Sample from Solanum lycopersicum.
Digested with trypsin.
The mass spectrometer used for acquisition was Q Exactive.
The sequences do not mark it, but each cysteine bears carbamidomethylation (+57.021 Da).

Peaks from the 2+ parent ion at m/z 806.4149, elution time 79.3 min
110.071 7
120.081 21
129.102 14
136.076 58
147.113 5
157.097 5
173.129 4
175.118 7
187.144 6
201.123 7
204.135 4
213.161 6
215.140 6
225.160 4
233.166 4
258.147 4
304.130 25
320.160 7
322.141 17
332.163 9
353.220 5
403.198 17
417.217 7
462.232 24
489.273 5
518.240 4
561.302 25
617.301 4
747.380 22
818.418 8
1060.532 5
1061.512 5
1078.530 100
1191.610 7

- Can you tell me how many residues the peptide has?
  15 residues in total.

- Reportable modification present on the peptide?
  No.

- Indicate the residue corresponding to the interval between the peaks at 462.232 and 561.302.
  The gap comes to 99.070. The residue that fits is valine (V), residue mass 99.068.

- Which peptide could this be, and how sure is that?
  1) VGYTLPYAWVGNSGK: 99%

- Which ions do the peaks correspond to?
  a2	129.102
imm Y	136.076
y1	147.113
b2	157.097
int(TL-28)	187.144
y2	204.135
int(TL)	215.140
int(GYT-18)	304.130
b3	320.160
int(GYT)	322.141
int(PYA)	332.163
b4-18	403.198
y5	462.232
int(PYAW)	518.240
y6	561.302
y7	747.380
y8	818.418
y10-18	1060.532
y10-17	1061.512
y10	1078.530
y11	1191.610